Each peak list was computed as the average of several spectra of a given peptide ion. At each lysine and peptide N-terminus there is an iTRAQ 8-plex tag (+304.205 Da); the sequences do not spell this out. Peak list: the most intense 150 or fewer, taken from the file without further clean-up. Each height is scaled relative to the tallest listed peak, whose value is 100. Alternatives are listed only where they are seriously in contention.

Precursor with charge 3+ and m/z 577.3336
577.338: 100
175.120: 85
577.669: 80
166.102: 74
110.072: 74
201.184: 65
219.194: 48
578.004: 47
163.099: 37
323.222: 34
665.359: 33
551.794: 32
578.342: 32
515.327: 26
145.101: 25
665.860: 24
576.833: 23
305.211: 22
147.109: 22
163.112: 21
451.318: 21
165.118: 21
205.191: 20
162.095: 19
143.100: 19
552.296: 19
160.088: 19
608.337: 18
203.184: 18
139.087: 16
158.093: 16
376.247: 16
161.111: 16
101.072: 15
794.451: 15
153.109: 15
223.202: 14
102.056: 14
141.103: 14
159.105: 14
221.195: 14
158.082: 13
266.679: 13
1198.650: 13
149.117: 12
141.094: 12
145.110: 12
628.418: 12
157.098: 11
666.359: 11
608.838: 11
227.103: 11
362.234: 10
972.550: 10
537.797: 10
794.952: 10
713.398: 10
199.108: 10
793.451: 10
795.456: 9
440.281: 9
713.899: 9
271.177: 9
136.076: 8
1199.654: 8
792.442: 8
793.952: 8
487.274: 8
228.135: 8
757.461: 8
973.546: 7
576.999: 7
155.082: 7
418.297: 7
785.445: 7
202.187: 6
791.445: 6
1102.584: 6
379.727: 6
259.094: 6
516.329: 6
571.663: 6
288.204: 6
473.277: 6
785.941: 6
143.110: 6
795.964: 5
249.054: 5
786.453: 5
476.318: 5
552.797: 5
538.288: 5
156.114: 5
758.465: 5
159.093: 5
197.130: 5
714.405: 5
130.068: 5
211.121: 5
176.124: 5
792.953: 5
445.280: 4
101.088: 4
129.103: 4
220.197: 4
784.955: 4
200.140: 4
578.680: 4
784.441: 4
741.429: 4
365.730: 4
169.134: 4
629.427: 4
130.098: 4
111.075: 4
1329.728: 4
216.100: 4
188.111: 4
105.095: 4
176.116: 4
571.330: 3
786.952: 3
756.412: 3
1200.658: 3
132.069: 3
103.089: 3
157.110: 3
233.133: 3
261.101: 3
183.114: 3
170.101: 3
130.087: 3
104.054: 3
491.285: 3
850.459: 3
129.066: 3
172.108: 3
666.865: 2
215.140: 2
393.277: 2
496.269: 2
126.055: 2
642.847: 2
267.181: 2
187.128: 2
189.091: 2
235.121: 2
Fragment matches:
y1: 175.120
y2: 288.204
y4: 515.327
y5: 628.418
y6: 757.461
y8: 972.550
y10: 1198.650
b1: 376.247
b2++: 266.679
b4++: 379.727
b6++: 487.274
b7: 1102.584
b7++: 551.794
b8++: 608.337
b9++: 665.359
y1-H2O: 157.110
y1-NH3: 158.093
y2-NH3: 271.177
b4-NH3: 741.429
precursor-H2O+++: 571.330
precursor-NH3+++: 571.663
precursor+++: 577.338
Imm-Q: 101.072
Imm-E: 102.056
intact tag: 305.211
y1 iso1: 176.124
b2++ iso1: 267.181
y4 iso1: 516.329
b7++ iso1: 552.296
b7++ iso2: 552.797
precursor+++ iso1: 577.669
precursor+++ iso2: 578.004
precursor+++ iso3: 578.342
b8++ iso1: 608.838
y5 iso1: 629.427
b9++ iso1: 665.860
b9++ iso2: 666.359
b9++ iso3: 666.865
y6 iso1: 758.465
y8 iso1: 973.546
y10 iso1: 1199.654
y10 iso2: 1200.658
Rank 1: ARPESQELNILR [firm, 99%]
Modified residues: only the fixed ones | Calculated mass: 1728.9789 Da | Bond coverage: 9 of 11 | Organism: Escherichia coli | Stretches of unproven order: P3-E4, S5-Q6

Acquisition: Sample organism: Escherichia coli. Fragmented using HCD.